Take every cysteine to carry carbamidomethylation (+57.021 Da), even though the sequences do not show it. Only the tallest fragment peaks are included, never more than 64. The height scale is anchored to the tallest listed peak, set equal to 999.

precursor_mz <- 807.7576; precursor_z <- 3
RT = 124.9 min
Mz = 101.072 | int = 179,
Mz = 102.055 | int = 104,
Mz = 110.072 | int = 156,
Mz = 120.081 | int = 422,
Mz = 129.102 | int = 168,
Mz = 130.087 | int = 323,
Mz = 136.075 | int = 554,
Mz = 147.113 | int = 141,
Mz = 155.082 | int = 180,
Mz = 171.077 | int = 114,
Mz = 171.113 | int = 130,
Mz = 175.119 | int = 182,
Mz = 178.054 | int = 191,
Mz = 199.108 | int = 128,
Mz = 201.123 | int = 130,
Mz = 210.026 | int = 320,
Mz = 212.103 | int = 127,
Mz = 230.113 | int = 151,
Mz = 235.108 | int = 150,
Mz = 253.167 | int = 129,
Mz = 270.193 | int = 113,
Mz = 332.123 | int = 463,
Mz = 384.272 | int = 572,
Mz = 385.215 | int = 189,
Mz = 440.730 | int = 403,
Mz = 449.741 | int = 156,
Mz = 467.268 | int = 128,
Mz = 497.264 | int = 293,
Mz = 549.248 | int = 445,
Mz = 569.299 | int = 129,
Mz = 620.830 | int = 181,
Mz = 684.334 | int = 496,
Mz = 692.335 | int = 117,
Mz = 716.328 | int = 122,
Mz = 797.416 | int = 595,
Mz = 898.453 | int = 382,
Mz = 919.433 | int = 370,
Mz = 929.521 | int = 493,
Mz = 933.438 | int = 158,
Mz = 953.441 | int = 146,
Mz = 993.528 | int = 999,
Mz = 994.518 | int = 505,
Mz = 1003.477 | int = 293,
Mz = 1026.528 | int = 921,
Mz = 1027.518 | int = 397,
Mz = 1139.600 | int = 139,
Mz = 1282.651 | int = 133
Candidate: DIRPSDITQITSTPTSSM(+15.99)LTIK
Match confidence: fairly confident
PTMs: oxidation on M18
Formula: C102H177N27O38S
Mass error: +1.7 ppm
Backbone bonds with an ion: 10 of 21
Source protein: Titin (TTN, Q8WZ42)
Location: 21346-21367
Organism: Homo sapiens
Precursor neutral mass: 2420.251 Da
Order not shown by the fragments: D1-R3, P4-S5, S12-T13, P14-I21
Fragment matches: imm(Q) (101.07), y1-H2O (129.10), y1-NH3 (130.09), y1 (147.11), int TP-CO (171.11), int TP (199.11), a2 (201.12), int TQ-H2O (212.10), int TQ (230.11), int IR (270.19), b3 (385.22), b8-H2O++ (440.73), b8++ (449.74), y9++ (497.26), b5 (569.30), b11++ (620.83), b6 (684.33), b7 (797.42), b8 (898.45), y9 (993.53), b9 (1026.53), b10 (1139.60), y12 (1282.65)

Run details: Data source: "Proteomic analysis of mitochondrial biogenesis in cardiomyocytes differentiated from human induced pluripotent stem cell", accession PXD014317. Species in the dataset: Homo sapiens and Mus musculus. Conditions of this sample: material: iPSC-derived cardiomyocytes; time: day 39 of differentiation; extract: mitochondria-enriched protein extract. Digestion was done with trypsin. The instrument used was Q Exactive.